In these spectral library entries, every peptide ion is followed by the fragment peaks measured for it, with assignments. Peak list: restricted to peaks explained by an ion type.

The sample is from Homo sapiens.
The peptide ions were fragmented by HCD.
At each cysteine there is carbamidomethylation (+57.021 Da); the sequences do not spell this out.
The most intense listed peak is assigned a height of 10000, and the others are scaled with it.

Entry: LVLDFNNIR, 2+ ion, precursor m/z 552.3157
120.081 (I=432) "imm F" | 175.120 (I=414) "y1" |
185.165 (I=7290) "a2" | 201.124 (I=297) "int(LD-CO)" |
213.160 (I=3435) "b2" | 229.119 (I=546) "int(LD)" |
288.204 (I=139) "y2" | 402.246 (I=217) "y3" |
446.238 (I=258) "y7++" | 499.264 (I=115) "y4-NH3" |
516.289 (I=895) "y4" | 663.360 (I=4146) "y5" |
761.364 (I=116) "y6-NH3" | 778.386 (I=4055) "y6" |
874.450 (I=288) "y7-NH3" | 891.470 (I=10000) "y7" |
990.530 (I=596) "y8"
Confidence: secure

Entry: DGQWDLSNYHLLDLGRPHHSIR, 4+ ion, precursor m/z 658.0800
110.072 (I=2817) "imm H" | 136.076 (I=2852) "imm Y" |
159.092 (I=4324) "imm W" | 173.056 (I=2878) "b2" |
175.120 (I=5400) "y1" | 201.124 (I=2317) "int(LS)" |
229.119 (I=1050) "int(DL)" | 283.105 (I=1899) "b3-H2O" |
301.116 (I=1963) "b3" | 517.630 (I=1058) "y13+++" |
536.811 (I=10000) "y9++" | 594.327 (I=3003) "y10++" |
639.010 (I=1053) "y16+++" | 639.343 (I=2302) "y16+++ iso1" |
650.864 (I=3113) "y11++" | 707.413 (I=4766) "y12++" |
746.411 (I=3496) "y6" | 775.938 (I=4622) "y13++" |
848.469 (I=1133) "y14-H2O++" | 857.478 (I=1041) "y14++" |
914.496 (I=951) "y15++"
Confidence: secure

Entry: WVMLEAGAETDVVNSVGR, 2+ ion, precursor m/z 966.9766
159.092 (I=2507) "imm W" | 232.140 (I=933) "y2" |
243.133 (I=945) "int(LE)" | 258.160 (I=7622) "a2" |
286.155 (I=7207) "b2" | 374.173 (I=2502) "int(MLE)" |
417.196 (I=2075) "b3" | 730.425 (I=1741) "y7" |
1075.537 (I=7378) "y10" | 1146.583 (I=2294) "y11" |
1203.606 (I=9746) "y12" | 1274.622 (I=10000) "y13" |
1403.671 (I=5122) "y14"
Confidence: secure